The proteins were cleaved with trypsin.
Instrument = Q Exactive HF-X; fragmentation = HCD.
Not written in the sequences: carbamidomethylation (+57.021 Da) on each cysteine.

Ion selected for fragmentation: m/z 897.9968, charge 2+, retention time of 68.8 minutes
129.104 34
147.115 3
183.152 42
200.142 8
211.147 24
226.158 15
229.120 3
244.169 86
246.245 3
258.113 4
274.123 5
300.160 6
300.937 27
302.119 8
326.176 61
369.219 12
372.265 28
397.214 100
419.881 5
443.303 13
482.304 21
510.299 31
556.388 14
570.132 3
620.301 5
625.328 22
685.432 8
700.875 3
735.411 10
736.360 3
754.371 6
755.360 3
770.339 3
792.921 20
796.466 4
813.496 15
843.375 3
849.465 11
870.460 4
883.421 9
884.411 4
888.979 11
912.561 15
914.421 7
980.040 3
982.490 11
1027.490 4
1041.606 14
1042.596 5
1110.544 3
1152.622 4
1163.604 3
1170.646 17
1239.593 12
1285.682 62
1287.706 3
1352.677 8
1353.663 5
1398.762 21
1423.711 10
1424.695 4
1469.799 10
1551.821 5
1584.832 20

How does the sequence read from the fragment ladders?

A neutral mass of 1793.979 Da follows from the precursor at m/z 897.9968 with charge 2+.

Beginning at water plus a proton (19.018), read the y ions from the C-terminus:
y1 147.115: +128.097 = K
y2 244.169: +97.054 = P
y3 372.265: +128.096 = K
y4 443.303: +71.038 = A
y5 556.388: +113.085 = L/I
y6 685.432: +129.044 = E
y7 813.496: +128.064 = Q
y8 912.561: +99.065 = V
y9 1041.606: +129.045 = E
y10 1170.646: +129.040 = E
y11 1285.682: +115.036 = D
y12 1398.762: +113.080 = L/I
y13 1469.799: +71.037 = A
y14 1584.832: +115.033 = D
Remainder from the last y ion to MH+: 210.15 = possibly L/I + P (order not shown)

From a start of one proton (1.007), the b ions read from the N-terminal end:
b2 211.147: +210.140 = possibly L/I + P (order not shown)
b3 326.176: +115.029 = D
b4 397.214: +71.038 = A
b5 510.299: +113.085 = L/I
b6 625.328: +115.029 = D
b7 754.371: +129.043 = E
b8 883.421: +129.050 = E
b9 982.490: +99.069 = V
b10 1110.544: +128.054 = Q
b11 1239.593: +129.049 = E
b12 1352.677: +113.084 = L/I
b13 1423.711: +71.034 = A
b14 1551.821: +128.110 = K
From the last b ion to the whole peptide (MH+, less water): 225.15 = possibly K + P (order not shown)

Combined: <210.140>DALDEEVQELAKPK. These steps give only the mass of each gap. Mass does not tell L from I, so L stands for either.

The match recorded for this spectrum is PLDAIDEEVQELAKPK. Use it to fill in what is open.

- PL: calculated 210.137, observed 210.140
The peptide's calculated mass is 1793.941 Da.

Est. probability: 0.99
Peak identities:
397.214 → b4
244.169 → y2
1285.682 → y11
326.176 → b3
183.152 → a2
129.104 → y1-H2O
510.299 → b5
372.265 → y3
211.147 → b2
625.328 → b6
482.304 → a5
1398.762 → y12
792.921 → y14++
1584.832 → y14
1170.646 → y10
226.158 → y2-H2O
813.496 → y7
912.561 → y8
1041.606 → y9
556.388 → y5
443.303 → y4
369.219 → a4
1239.593 → b11
982.490 → b9
888.979 → parent-H2O++
849.465 → y15++
735.411 → y13++
1469.799 → y13
1423.711 → b13
883.421 → b8
200.142 → int(AK)
685.432 → y6
1352.677 → b12
300.160 → int(LDA)
754.371 → b7
1551.821 → b14
796.466 → y7-NH3
258.113 → int(QE)
147.115 → y1
1110.544 → b10
229.120 → int(LD)
736.360 → b7-H2O